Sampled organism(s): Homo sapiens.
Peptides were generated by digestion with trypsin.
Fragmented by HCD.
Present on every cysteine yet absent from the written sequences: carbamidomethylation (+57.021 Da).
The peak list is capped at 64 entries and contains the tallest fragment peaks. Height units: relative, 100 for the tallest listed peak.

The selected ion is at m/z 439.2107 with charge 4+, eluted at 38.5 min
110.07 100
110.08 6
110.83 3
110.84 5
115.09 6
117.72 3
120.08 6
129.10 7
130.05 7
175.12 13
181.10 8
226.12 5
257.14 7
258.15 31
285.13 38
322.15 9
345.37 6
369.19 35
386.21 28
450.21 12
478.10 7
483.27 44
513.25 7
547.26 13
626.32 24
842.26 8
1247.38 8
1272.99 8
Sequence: HFEVLHSDLEPQM(ox)R
Estimated probability: 0.99
Calculated monoisotopic mass: 1752.8254 Da
Cleavages seen: 6 of 13
Protein match: G1/S-specific cyclin-E2 (CCNE2, O96020)
Neutral mass: 1752.814 Da
Fragment annotation: {"immonium H": 110.07, "y(4)-CH4SO": 483.27, "b(2)": 285.13, "y(2)-CH4SO": 258.15, "y(3)-CH4SO": 386.21, "b(5)": 626.32, "y(4)": 547.26, "y(1)": 175.12, "y(3)": 450.21, "y(2)": 322.15, "a(2)": 257.14, "immonium F": 120.08, "int(PQ)": 226.12}